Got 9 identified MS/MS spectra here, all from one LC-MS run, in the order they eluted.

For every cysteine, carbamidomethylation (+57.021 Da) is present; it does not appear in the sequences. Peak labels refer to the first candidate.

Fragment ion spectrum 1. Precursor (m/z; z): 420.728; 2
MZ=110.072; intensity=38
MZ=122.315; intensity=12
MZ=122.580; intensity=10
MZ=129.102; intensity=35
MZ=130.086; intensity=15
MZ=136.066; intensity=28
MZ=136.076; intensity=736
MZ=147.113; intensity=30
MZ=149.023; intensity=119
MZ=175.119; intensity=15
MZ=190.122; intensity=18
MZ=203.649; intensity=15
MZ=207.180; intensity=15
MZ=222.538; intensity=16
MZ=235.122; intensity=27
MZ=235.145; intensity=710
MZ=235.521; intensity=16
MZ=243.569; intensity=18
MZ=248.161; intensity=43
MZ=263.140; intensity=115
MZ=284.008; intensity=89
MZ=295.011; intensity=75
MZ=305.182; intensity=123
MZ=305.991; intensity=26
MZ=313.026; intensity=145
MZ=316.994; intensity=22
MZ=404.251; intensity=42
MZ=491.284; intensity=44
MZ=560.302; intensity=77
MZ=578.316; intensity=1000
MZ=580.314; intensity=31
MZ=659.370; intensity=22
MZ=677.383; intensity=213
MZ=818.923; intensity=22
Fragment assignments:
y_1 147.113
y_2 248.161
y_3 305.182
y_4 404.251
y_5 491.284
y_6 578.316
y_7 677.383
b_2 263.140
y_1-18 129.102
y_1-17 130.086
y_6-18 560.302
y_7-18 659.370
a_2 235.145
Imm-Y 136.076
Proposed sequence: YVSSVGTK
Probability: 0.99
Explained intensity: 81% | Protein: Cytoplasmic tyrosine-protein kinase BMX (BMX, P51813)

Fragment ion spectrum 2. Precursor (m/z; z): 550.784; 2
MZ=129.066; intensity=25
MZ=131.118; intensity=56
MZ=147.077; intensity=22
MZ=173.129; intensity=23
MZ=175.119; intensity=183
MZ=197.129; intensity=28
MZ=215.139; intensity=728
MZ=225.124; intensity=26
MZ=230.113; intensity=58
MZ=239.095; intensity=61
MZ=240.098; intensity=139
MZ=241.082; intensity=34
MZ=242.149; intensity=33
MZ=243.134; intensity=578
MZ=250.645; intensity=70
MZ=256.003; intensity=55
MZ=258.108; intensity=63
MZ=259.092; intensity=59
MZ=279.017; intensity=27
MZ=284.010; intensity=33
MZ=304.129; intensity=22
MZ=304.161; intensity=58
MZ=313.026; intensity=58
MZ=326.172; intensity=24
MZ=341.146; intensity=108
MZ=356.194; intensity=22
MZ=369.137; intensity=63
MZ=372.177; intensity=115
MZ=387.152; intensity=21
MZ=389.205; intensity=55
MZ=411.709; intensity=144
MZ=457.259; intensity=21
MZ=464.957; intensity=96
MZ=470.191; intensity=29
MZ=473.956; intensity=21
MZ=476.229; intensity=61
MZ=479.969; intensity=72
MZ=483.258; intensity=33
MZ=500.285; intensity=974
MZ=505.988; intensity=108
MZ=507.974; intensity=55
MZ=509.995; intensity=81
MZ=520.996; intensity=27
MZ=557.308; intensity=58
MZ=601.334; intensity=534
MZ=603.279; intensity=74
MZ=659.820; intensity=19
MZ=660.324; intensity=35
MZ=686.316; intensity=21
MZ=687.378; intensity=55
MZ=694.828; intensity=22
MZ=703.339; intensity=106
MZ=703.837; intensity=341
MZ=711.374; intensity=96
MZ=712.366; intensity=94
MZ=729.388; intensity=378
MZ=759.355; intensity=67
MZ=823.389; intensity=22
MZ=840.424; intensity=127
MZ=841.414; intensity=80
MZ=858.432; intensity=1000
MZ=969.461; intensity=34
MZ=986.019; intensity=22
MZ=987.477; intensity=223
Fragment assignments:
y_1 175.119
y_2 304.161
y_4 500.285
y_4^2 250.645
y_5 601.334
y_6 729.388
y_7 858.432
y_8 987.477
b_2 243.134
b_3 372.177
y_4-17 483.258
y_6-18 711.374
y_6-17 712.366
y_6-18^2 356.194
y_7-18 840.424
y_7-17 841.414
y_8-18 969.461
b_2-18 225.124
a_2 215.139
int. PV 197.129
int. QT 230.113
int. EQ-18 240.098
int. EE-18 241.082
int. EQ 258.108
int. EE 259.092
int. PVE 326.172
int. EEQ 387.152
Proposed sequence: LEEQTPVER
Probability: 0.99
Explained intensity: 72% | Protein: Cytoplasmic tyrosine-protein kinase BMX (BMX, P51813)

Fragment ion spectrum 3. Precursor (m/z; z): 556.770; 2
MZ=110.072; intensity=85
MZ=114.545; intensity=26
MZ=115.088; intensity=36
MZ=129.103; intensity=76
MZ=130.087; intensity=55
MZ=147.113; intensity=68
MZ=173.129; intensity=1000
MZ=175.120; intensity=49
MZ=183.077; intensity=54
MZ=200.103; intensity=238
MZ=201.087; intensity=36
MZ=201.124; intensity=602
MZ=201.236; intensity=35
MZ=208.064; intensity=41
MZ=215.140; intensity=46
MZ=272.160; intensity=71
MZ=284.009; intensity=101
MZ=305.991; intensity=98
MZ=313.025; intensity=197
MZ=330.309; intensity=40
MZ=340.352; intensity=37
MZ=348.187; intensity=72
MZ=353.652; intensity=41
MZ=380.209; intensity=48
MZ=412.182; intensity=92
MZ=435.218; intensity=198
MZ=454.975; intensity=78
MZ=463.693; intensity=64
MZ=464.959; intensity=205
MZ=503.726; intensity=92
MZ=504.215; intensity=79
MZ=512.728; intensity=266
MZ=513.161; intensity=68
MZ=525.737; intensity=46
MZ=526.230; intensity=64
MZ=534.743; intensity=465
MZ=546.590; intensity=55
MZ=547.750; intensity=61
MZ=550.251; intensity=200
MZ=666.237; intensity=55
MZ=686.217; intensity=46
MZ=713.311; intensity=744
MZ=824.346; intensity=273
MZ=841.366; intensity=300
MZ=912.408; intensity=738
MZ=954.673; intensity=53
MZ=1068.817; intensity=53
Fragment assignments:
y_1 147.113
y_3 348.187
y_4 435.218
y_5 550.251
y_6 713.311
y_7 841.366
y_8 912.408
b_2 201.124
b_3 272.160
y_1-18 129.103
y_1-17 130.087
y_7-17 824.346
y_7-18^2 412.182
a_2 173.129
int. AQ 200.103
Proposed sequence: SLAQYDSNSK
Probability: 0.90
Explained intensity: 63% | Protein: Cytoplasmic tyrosine-protein kinase BMX (BMX, P51813)

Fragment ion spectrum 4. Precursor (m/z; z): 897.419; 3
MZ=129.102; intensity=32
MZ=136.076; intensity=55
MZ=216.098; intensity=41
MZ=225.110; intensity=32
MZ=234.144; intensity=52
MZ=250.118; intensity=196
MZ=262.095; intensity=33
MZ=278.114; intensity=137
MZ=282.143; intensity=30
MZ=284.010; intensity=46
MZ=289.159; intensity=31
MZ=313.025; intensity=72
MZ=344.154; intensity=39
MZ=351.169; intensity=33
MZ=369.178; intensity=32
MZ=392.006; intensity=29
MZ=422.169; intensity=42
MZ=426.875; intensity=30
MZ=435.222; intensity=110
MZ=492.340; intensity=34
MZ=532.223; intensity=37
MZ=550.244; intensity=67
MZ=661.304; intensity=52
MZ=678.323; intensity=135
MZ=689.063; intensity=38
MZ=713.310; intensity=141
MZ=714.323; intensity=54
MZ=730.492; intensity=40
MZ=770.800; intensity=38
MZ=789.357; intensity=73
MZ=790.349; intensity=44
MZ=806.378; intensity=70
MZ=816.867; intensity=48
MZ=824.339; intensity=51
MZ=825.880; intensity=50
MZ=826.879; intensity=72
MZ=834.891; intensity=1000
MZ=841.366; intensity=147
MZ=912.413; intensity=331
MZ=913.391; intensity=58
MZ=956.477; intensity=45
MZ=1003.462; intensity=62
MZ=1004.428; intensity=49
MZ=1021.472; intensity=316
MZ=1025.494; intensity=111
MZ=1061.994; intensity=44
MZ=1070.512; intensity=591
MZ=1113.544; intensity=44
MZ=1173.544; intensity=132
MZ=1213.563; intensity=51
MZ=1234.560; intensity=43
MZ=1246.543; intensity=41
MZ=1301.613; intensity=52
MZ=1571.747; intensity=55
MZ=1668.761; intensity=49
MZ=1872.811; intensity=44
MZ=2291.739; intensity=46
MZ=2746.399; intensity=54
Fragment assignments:
y_2 234.144
y_4 435.222
y_5 550.244
y_6 713.310
y_7 841.366
y_8 912.413
y_9 1025.494
y_11 1213.563
y_15 1571.747
y_16 1668.761
y_16^2 834.891
y_22^2 1173.544
y_1-18 129.102
y_7-17 824.339
y_16-18^2 825.880
b_20-18^2 1061.994
int. SQ 216.098
int. NY-28 250.118
int. NY 278.114
int. PPS 282.143
int. PPSS 369.178
int. NYGS 422.169
Imm-Y 136.076
Proposed sequence: ESKKNYGSQPPSSSTSLAQYDSNSK
Probability: 0.90
Explained intensity: 54% | Protein: Cytoplasmic tyrosine-protein kinase BMX (BMX, P51813)

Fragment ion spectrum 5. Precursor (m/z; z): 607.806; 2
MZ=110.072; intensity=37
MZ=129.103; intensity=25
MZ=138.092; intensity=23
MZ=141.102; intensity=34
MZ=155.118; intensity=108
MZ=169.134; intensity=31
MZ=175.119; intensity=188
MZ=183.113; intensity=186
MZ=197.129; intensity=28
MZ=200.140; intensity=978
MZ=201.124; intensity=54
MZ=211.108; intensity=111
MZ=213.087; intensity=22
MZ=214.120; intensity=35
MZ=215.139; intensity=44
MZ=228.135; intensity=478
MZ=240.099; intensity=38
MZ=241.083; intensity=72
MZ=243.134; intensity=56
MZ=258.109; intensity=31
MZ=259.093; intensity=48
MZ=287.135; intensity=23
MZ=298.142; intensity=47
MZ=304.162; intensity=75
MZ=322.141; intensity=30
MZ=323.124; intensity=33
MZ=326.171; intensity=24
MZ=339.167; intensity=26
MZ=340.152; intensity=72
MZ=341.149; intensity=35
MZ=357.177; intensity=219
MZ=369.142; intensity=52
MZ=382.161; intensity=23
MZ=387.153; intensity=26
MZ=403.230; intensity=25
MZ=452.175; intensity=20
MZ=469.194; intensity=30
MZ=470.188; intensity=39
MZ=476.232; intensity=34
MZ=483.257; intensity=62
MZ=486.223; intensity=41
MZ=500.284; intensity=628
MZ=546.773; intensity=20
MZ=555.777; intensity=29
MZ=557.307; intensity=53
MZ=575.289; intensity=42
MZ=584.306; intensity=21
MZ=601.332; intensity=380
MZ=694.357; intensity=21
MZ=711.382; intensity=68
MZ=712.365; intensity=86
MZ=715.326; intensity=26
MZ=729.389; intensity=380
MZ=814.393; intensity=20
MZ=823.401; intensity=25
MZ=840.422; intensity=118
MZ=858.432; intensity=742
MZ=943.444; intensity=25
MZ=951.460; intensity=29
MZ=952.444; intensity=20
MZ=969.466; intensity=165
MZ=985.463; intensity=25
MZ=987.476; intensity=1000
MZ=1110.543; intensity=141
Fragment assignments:
y_1 175.119
y_2 304.162
y_3 403.230
y_4 500.284
y_5 601.332
y_6 729.389
y_7 858.432
y_8 987.476
b_2 228.135
b_3 357.177
b_4 486.223
b_6 715.326
y_2-17 287.135
y_4-17 483.257
y_5-17 584.306
y_6-18 711.382
y_6-17 712.365
y_7-18 840.422
y_8-18 969.466
b_2-17 211.108
b_3-18 339.167
b_3-17 340.152
b_4-17 469.194
a_2 200.140
int. PV-28 169.134
int. PV 197.129
int. LE-28 215.139
int. EQ-18 240.099
int. EE-18 241.083
int. LE 243.134
int. EQ 258.109
int. EE 259.093
int. PVE 326.171
int. EEQ-18 369.142
int. EEQ 387.153
Proposed sequence: NLEEQTPVER
Probability: 0.99
Explained intensity: 84% | Protein: Cytoplasmic tyrosine-protein kinase BMX (BMX, P51813)

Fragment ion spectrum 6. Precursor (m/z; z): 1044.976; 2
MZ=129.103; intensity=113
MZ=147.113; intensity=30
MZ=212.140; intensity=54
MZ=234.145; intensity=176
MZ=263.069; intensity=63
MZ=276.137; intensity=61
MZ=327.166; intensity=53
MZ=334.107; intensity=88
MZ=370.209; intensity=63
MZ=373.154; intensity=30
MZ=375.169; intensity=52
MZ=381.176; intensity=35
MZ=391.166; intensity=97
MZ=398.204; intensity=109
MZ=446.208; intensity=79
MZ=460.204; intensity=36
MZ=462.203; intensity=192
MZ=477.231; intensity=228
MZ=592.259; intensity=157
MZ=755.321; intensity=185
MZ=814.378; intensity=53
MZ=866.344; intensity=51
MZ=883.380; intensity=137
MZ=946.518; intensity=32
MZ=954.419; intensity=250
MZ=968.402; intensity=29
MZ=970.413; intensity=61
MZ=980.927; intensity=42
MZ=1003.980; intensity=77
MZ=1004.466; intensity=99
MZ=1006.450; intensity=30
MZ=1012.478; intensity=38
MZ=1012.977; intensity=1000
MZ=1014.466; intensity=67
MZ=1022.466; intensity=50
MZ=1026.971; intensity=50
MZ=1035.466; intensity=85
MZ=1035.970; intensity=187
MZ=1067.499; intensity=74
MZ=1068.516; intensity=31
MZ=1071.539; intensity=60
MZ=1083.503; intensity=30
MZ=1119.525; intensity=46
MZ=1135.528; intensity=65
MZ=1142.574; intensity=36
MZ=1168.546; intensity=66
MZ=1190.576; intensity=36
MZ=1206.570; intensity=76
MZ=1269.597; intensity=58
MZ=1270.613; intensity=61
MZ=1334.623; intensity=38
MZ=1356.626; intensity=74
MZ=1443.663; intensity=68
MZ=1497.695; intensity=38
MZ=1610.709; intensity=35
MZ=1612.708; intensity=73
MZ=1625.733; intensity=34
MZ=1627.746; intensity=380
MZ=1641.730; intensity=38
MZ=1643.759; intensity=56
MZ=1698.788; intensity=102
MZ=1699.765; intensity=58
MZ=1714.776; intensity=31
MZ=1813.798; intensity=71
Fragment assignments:
y_1 147.113
y_2 234.145
y_4 477.231
y_5 592.259
y_6 755.321
y_7 883.380
y_8 954.419
y_9 1067.499
y_10 1168.546
y_11 1269.597
y_12 1356.626
y_13 1443.663
y_15 1627.746
y_15^2 814.378
y_16 1698.788
y_17 1813.798
y_18^2 980.927
b_2 276.137
b_3 391.166
b_4 462.203
b_11 1135.528
b_12 1206.570
b_13 1334.623
b_14 1497.695
b_15 1612.708
y_1-18 129.103
y_4-17 460.204
y_15-17 1610.709
b_2-64 212.140
b_3-64 327.166
b_3-18 373.154
b_4-64 398.204
b_11-64 1071.539
b_12-64 1142.574
prec-64^2 1012.977
prec-18^2 1035.970
int. M(+15.99)D 263.069
int. M(+15.99)DA 334.107
Proposed sequence: KM(+15.99)DAPSSSTTLAQYDNESK
Probability: 0.99
Explained intensity: 78% | Protein: Cytoplasmic tyrosine-protein kinase BMX (BMX, P51813)

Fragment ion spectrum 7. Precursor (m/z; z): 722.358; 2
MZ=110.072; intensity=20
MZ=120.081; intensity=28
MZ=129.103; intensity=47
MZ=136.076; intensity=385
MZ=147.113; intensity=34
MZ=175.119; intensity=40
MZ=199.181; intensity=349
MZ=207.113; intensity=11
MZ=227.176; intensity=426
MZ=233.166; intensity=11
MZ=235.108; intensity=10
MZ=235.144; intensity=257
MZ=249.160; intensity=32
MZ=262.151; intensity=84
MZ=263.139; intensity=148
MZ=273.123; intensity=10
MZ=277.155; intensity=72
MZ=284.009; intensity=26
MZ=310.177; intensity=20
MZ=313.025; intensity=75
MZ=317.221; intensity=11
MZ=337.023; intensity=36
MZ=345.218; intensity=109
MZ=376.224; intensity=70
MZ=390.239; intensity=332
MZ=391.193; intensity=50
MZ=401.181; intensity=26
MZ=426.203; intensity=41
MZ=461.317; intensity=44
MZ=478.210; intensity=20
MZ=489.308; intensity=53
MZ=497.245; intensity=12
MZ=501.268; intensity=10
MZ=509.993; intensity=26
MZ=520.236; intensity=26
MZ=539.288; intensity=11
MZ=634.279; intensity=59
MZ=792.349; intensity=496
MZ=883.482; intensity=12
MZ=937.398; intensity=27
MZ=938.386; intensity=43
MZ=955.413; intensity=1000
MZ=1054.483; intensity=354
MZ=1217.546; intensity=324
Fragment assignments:
y_1 175.119
y_2 262.151
y_3 391.193
y_4 520.236
y_5 634.279
y_7 792.349
y_8 955.413
y_8^2 478.210
y_9 1054.483
y_10 1217.546
b_2 227.176
b_3 390.239
b_4 489.308
y_8-18 937.398
y_8-17 938.386
a_2 199.181
int. YA-28 207.113
int. YA 235.108
int. YV-28 235.144
int. LY-28 249.160
int. YV 263.139
int. LY 277.155
int. LYV 376.224
int. YVY 426.203
int. LYVY 539.288
Imm-Y 136.076
Proposed sequence: LLYVYASNEESR
Probability: 0.99
Explained intensity: 89% | Protein: Cytoplasmic tyrosine-protein kinase BMX (BMX, P51813)

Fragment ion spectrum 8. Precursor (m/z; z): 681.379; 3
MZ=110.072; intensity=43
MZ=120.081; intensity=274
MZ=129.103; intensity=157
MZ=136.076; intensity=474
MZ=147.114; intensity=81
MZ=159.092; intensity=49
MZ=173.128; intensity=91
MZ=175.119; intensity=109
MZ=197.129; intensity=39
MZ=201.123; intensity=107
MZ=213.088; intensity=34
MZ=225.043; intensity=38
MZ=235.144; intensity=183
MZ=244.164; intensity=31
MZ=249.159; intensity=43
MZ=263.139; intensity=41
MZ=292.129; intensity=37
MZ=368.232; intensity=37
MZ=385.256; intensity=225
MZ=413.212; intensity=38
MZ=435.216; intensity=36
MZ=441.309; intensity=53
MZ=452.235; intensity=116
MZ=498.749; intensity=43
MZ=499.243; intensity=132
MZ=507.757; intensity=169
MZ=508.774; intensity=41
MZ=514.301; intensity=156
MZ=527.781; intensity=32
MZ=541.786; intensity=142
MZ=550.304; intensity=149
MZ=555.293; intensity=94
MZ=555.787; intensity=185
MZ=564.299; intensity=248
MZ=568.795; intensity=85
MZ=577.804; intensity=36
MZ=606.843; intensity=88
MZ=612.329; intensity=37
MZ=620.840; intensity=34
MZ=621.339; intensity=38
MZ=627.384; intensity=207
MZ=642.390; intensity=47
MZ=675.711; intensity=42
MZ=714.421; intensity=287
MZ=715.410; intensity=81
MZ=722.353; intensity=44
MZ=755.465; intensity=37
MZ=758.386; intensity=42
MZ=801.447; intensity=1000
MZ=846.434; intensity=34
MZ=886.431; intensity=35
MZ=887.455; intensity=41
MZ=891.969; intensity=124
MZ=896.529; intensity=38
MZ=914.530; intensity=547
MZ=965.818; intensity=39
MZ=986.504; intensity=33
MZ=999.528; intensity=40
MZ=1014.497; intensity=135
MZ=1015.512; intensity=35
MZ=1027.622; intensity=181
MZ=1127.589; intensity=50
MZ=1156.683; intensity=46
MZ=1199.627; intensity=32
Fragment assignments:
y_1 175.119
y_3 385.256
y_4 514.301
y_5 627.384
y_6 714.421
y_7 801.447
y_8 914.530
y_9 1027.622
y_3-17 368.232
y_8-18 896.529
prec-17^3 675.711
int. LS-28 173.128
int. LS 201.123
Imm-F 120.081
Proposed sequence: EKRPTFQQLLSSIEPLR
Probability: 0.90
Explained intensity: 46% | Protein: Cytoplasmic tyrosine-protein kinase BMX (BMX, P51813)

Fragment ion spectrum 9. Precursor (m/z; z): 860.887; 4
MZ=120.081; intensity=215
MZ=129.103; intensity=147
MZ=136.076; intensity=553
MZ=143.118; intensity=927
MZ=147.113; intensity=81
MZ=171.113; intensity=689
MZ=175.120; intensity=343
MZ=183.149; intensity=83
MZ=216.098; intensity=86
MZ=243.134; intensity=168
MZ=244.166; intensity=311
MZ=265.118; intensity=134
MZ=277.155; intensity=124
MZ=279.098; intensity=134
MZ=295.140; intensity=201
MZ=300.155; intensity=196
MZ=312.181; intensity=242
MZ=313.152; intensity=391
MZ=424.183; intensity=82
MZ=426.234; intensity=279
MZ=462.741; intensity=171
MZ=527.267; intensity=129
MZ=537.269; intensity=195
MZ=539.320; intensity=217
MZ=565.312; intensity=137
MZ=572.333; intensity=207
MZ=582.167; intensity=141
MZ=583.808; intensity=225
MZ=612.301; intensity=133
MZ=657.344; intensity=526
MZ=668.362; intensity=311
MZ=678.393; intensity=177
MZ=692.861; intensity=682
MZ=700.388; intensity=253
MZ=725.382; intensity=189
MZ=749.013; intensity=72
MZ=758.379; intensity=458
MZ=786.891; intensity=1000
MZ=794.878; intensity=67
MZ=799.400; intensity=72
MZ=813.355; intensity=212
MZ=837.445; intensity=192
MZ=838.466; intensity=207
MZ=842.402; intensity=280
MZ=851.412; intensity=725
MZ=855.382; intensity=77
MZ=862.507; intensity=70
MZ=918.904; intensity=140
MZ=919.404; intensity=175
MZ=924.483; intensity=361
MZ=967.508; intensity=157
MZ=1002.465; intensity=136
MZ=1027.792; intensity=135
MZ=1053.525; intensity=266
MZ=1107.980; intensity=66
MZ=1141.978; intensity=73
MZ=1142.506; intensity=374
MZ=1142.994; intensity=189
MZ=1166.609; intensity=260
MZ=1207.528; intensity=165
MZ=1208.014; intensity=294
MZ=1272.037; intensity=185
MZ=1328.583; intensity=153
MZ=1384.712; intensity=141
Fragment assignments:
y_1 175.120
y_2 312.181
y_4 572.333
y_5 700.388
y_6 837.445
y_7 924.483
y_7^2 462.741
y_8 1053.525
y_8^2 527.267
y_9 1166.609
y_9^2 583.808
y_10^2 657.344
y_11 1384.712
y_11^2 692.861
y_12^2 758.379
y_13^2 786.891
y_14^2 851.412
b_2 243.134
b_6 668.362
y_14-18^2 842.402
b_5-18 537.269
int. SQ 216.098
int. YD 279.098
int. PSQ-18 295.140
int. PSQ 313.152
int. PSQL 426.234
int. PSQLL 539.320
Imm-F 120.081
Imm-Y 136.076
Proposed sequence: LEPSQLLEMCYDVCEGMAFLESHQFIHR via the M+1 peak
Probability: 0.90
Explained intensity: 58% | Protein: Cytoplasmic tyrosine-protein kinase BMX (BMX, P51813)

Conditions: Biological source: Homo sapiens. These are HCD spectra.